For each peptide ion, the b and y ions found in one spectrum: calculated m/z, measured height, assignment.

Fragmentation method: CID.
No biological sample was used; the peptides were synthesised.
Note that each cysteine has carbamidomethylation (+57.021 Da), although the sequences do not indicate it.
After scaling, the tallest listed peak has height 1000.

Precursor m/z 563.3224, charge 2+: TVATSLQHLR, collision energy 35
(175.119, 40) y1
(201.123, 160) b2
(272.160, 63) b3
(288.203, 82) y2
(333.706, 15) y5²⁺
(373.208, 37) b4
(377.222, 50) y6²⁺
(425.262, 225) y3
(427.746, 191) y7²⁺
(460.240, 34) b5
(463.264, 1000) y8²⁺
(476.267, 32) b9²⁺
(512.799, 81) y9²⁺
(553.320, 393) y4
(573.324, 16) b6
(666.405, 189) y5
(701.383, 26) b7
(753.437, 298) y6
(838.442, 75) b8
(854.484, 279) y7
(925.521, 619) y8
(951.526, 81) b9

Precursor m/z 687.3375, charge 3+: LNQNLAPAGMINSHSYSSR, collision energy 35
(228.134, 26) b2
(262.151, 1) y2
(300.143, 1) y5²⁺
(349.183, 4) y3
(356.193, 21) b3
(368.672, 3) y6²⁺
(412.188, 3) y7²⁺
(469.210, 15) y8²⁺
(470.236, 51) b4
(512.246, 6) y4
(525.752, 9) y9²⁺
(583.320, 114) b5
(591.272, 11) y10²⁺
(599.278, 14) y5
(619.783, 34) y11²⁺
(654.357, 118) b6
(655.301, 36) y12²⁺
(703.828, 914) y13²⁺
(731.367, 7) b14²⁺
(736.337, 11) y6
(739.346, 1000) y14²⁺
(751.410, 5) b7
(774.883, 6) b15²⁺
(795.888, 261) y15²⁺
(822.447, 5) b8
(823.369, 11) y7
(856.415, 2) b16²⁺
(899.931, 14) b17²⁺
(937.412, 20) y8
(973.961, 8) y18²⁺
(1010.509, 6) b10
(1050.496, 9) y9
(1181.537, 2) y10
(1237.636, 1) b12
(1238.558, 5) y11
(1309.595, 1) y12
(1406.648, 8) y13

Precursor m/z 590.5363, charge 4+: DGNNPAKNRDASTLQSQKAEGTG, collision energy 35
(173.056, 7) b2
(177.087, 13) y2
(234.108, 34) y3
(281.645, 10) y6²⁺
(287.099, 14) b3
(323.162, 12) b9³⁺
(345.674, 26) y7²⁺
(349.167, 3) b7²⁺
(361.504, 9) b10³⁺
(363.151, 24) y4
(385.183, 20) b11³⁺
(389.190, 89) y8²⁺
(401.142, 35) b4
(406.188, 7) b8²⁺
(414.194, 14) b12³⁺
(434.188, 35) y5
(447.876, 18) b13³⁺
(484.239, 42) b9²⁺
(485.571, 109) b14³⁺
(498.194, 33) b5
(509.762, 66) y10²⁺
(516.925, 81) y15³⁺
(528.257, 328) b15³⁺
(541.752, 104) b10²⁺
(554.940, 130) y16³⁺
(557.268, 475) b16³⁺
(562.283, 194) y6
(597.638, 19) y17³⁺
(599.954, 89) b17³⁺
(603.802, 32) y12²⁺
(620.787, 123) b12²⁺
(621.317, 123) y18³⁺
(642.652, 104) b18³⁺
(671.311, 1000) b13²⁺
(690.342, 177) y7
(691.682, 98) y20³⁺
(696.834, 360) y14²⁺
(697.326, 432) b7
(727.853, 752) b14²⁺
(748.704, 30) y22³⁺
(774.884, 35) y15²⁺
(777.374, 329) y8
(791.882, 571) b15²⁺
(811.369, 11) b8
(835.398, 74) b16²⁺
(899.427, 154) b17²⁺
(905.432, 84) y9
(931.472, 2) y18²⁺
(963.475, 9) b18²⁺
(967.470, 4) b9
(1018.516, 6) y10
(1063.515, 1) b20²⁺
(1082.497, 7) b10
(1119.564, 1) y11
(1122.552, 1) y22²⁺
(1142.549, 2) b22²⁺
(1153.534, 1) b11
(1206.596, 1) y12
(1240.567, 1) b12
(1341.614, 1) b13
(1454.698, 1) b14

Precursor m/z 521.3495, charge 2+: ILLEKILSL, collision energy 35
(219.134, 133) y2
(227.175, 355) b2
(332.218, 19) y3
(340.259, 62) b3
(351.723, 1) y6²⁺
(408.265, 110) y7²⁺
(412.286, 2) b7²⁺
(445.302, 11) y4
(455.802, 27) b8²⁺
(464.808, 28) y8²⁺
(469.302, 44) b4
(573.397, 78) y5
(597.397, 26) b5
(702.440, 207) y6
(710.481, 47) b6
(815.524, 1000) y7
(823.565, 245) b7
(910.597, 73) b8
(928.608, 49) y8

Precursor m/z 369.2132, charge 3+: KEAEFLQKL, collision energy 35
(132.102, 62) y1
(165.095, 5) b3²⁺
(194.631, 55) y3²⁺
(229.616, 16) b4²⁺
(251.173, 203) y4²⁺
(258.145, 24) b2
(260.197, 57) y2
(303.150, 115) b5²⁺
(324.708, 203) y5²⁺
(329.182, 33) b3
(359.692, 1000) b6²⁺
(388.255, 828) y3
(389.229, 198) y6²⁺
(423.721, 74) b7²⁺
(424.747, 4) y7²⁺
(458.225, 285) b4
(487.769, 205) b8²⁺
(489.269, 11) y8²⁺
(501.340, 293) y4
(605.293, 511) b5
(648.408, 29) y5
(718.377, 27) b6
(777.451, 1) y6
(846.436, 11) b7
(848.488, 2) y7